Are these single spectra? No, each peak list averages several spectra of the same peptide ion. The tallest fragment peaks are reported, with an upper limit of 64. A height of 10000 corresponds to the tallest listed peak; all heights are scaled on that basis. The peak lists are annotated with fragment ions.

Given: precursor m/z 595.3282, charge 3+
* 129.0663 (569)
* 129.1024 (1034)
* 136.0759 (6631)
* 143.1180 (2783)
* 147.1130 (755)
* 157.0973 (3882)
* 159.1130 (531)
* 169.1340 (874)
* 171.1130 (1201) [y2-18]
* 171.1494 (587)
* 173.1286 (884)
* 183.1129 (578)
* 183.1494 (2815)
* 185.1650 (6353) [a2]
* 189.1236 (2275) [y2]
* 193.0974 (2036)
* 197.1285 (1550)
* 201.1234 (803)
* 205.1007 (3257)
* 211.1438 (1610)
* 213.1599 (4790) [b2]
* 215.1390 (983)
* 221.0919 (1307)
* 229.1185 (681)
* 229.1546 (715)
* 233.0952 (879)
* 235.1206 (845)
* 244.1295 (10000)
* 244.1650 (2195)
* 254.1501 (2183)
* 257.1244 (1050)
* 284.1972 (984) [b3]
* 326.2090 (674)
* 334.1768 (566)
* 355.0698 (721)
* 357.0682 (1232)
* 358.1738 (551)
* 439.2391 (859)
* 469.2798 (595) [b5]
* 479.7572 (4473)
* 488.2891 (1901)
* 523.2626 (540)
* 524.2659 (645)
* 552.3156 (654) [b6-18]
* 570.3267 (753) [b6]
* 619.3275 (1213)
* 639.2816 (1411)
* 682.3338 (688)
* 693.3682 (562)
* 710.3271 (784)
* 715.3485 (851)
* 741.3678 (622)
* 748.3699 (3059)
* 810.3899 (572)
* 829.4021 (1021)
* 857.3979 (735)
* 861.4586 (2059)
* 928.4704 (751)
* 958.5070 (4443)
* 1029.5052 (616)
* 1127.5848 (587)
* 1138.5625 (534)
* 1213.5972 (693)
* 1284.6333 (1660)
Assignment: IVAGQTVSFAGHTVQVVA
Assignment confidence: 0.90
Modifications: none
Theoretical neutral mass: 1782.9628 Da
Share of listed intensity explained: 17%

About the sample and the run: The biological material was derived from Escherichia coli. Fragmented by HCD.